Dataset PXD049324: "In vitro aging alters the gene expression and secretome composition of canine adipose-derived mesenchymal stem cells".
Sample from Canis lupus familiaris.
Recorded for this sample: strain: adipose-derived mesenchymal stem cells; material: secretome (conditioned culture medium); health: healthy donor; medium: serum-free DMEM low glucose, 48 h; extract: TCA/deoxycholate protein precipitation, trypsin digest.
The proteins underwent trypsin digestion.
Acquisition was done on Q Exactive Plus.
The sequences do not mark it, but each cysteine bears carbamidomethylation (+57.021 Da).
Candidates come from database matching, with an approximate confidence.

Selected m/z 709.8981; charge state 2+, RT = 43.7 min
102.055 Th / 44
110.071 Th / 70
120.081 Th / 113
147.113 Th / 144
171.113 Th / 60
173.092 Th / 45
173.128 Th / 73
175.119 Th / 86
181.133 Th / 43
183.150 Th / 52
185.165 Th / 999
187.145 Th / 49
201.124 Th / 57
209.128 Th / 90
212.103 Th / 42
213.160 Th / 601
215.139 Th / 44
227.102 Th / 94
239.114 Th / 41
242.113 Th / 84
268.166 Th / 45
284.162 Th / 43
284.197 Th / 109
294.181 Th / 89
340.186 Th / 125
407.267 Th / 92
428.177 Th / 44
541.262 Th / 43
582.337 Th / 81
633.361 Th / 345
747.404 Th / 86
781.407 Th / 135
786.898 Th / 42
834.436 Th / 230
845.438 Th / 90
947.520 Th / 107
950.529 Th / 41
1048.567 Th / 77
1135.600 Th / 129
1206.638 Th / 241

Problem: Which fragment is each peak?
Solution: imm(E) = 102.055, imm(F) = 120.081, y1 = 147.113, int VA = 171.113, int LS-CO = 173.128, a2 = 185.165, int TL-CO = 187.145, int LS = 201.124, int NP = 212.103, b2 = 213.160, int TL = 215.139, int PE = 227.102, b3 = 284.197, y2 = 294.181, int PEL = 340.186, y3 = 407.267, int SNPE = 428.177, y5 = 633.361, y6 = 747.404, y7 = 834.436, y8 = 947.520, y9 = 1048.567, y10 = 1135.600, y11 = 1206.638

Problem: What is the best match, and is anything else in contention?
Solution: IVASTLSNPELFK (0.99)

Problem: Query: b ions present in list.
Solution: b2 and b3.

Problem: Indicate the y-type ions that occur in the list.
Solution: y1, y2, y3, y5, y6, y7, y8, y9, y10 and y11.